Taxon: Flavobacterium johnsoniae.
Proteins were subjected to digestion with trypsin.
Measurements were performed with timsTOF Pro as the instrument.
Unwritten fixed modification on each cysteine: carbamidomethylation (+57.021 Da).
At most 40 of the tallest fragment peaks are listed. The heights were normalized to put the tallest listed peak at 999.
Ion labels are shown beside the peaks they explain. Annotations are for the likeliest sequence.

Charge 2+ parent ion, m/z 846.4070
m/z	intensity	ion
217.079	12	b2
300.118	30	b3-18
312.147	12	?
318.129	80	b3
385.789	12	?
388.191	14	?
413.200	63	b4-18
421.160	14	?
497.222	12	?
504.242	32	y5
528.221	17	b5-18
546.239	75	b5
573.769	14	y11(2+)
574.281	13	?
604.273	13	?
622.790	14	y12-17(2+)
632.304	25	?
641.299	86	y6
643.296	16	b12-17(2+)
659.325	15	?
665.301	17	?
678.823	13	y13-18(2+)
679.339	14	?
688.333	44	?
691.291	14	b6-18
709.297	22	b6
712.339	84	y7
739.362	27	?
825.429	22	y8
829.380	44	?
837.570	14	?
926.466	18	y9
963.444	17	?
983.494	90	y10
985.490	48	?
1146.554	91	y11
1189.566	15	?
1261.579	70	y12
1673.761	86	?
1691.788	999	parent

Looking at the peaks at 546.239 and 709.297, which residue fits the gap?
gap=163.058; residue=tyrosine (Y); residue mass=163.063

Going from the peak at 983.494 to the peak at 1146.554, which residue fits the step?
The gap comes to 163.060. The residue that fits is tyrosine (Y), residue mass 163.063.

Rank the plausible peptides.
SETIDYGTIAHNADGK - 0.90

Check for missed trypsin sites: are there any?
No, none.

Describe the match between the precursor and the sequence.
Since the calculated m/z is 846.3972, the error works out to +11.6 ppm.

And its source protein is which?
DUF1573 domain-containing protein (Fjoh_1722, A5FJ62), residues 45 to 60.